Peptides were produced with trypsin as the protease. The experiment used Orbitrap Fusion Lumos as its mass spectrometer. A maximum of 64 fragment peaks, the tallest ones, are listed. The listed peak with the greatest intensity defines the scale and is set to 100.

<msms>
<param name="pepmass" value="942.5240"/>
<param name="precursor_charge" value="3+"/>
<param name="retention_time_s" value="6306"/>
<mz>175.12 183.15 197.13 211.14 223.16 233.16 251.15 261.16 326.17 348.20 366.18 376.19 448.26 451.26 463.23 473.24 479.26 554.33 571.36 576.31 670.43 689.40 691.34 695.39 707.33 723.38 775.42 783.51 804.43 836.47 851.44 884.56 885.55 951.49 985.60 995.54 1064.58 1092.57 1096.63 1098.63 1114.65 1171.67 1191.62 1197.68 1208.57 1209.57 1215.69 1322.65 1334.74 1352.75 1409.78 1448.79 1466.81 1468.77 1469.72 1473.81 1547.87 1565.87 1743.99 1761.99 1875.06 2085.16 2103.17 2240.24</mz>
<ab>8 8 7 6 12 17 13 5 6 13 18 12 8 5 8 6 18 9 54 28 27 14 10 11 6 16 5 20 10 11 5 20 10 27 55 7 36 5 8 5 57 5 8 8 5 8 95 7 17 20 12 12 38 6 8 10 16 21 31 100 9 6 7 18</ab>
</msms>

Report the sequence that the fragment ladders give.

The precursor, m/z 942.5240 with charge state 3+, has neutral mass 2824.550 Da.

y series, read from the C-terminus, beginning at water plus a proton (19.018):
y1 175.12: +156.10 = R
y 571.36: +396.24 = a stretch that the mass alone does not identify
y 670.43: +99.07 = V
y 783.51: +113.08 = L/I
y 884.56: +101.05 = T
y 985.60: +101.04 = T
y 1114.65: +129.05 = E
y 1215.69: +101.04 = T
y 1352.75: +137.06 = H
y 1409.78: +57.03 = G
y 1466.81: +57.03 = G
y 1565.87: +99.06 = V
y 1761.99: +196.12 = maybe P + V; order not shown
y 1875.06: +113.07 = L/I
y 2103.17: +228.11 = maybe D + L/I, or E + V, or M + P; order not shown
y 2240.24: +137.07 = H
Step from the last y ion to MH+: 585.32 = a stretch that the mass alone does not identify

b series, read from the N-terminus, beginning at a proton (1.007):
b2 261.16: +260.15 = maybe F + L/I; order not shown
b3 376.19: +115.03 = D
b4 473.24: +97.05 = P
b6 723.38: +250.14 = maybe H + L/I; order not shown
b7 836.47: +113.09 = L/I
b8 951.49: +115.02 = perhaps D
b9 1064.58: +113.09 = L/I
b 1473.81: +409.23 = a stretch that the mass alone does not identify

Across the two ladders, b 473.24 to the complement of y 2240.24: 113.08 = L/I

Reading, N- to C-terminus: {260.15}DPLHL{115.02}L{196.12}VGGHTETTLV{396.24}R (unresolved stretches are given as masses). L stands for leucine or isoleucine, which have the same mass.

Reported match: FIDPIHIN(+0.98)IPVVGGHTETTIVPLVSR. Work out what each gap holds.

- FI: calculated 260.152, observed 260.15
- N(+0.98): calculated 115.027, observed 115.02
- PV: calculated 196.121, observed 196.12
- PLVS: calculated 396.237, observed 396.24
Whole peptide: calculated 2824.549 Da, measured 2824.550.

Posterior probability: 99%
What each peak is: [(1761.99, "y17"), (1215.69, "y11"), (1114.65, "y10"), (985.60, "y9"), (571.36, "y5"), (1466.81, "y14"), (1064.58, "b9"), (1743.99, "y17-18"), (576.31, "int(PIHIN(+0.98))"), (951.49, "b8"), (670.43, "y6"), (1565.87, "y15"), (783.51, "y7"), (884.56, "y8"), (1352.75, "y12"), (479.26, "int(IHIN(+0.98))"), (366.18, "int(HIN(+0.98))"), (2240.24, "y21"), (1334.74, "y12-18"), (233.16, "a2"), (723.38, "b6"), (689.40, "int(PIHIN(+0.98)I)"), (348.20, "int(PIH)"), (251.15, "int(IH)"), (1409.78, "y13"), (376.19, "b3"), (223.16, "int(IH-28)"), (1448.79, "y14-18"), (836.47, "b7"), (695.39, "a6"), (1473.81, "b14"), (554.33, "y5-17"), (1875.06, "y18"), (1197.68, "y11-18"), (463.23, "int(DPIH)"), (175.12, "y1"), (183.15, "int(PI-28)"), (1096.63, "y10-18"), (197.13, "int(PV)"), (2103.17, "y20"), (473.24, "b4"), (211.14, "int(PI)"), (2085.16, "y20-18"), (326.17, "int(IDP)"), (261.16, "b2")]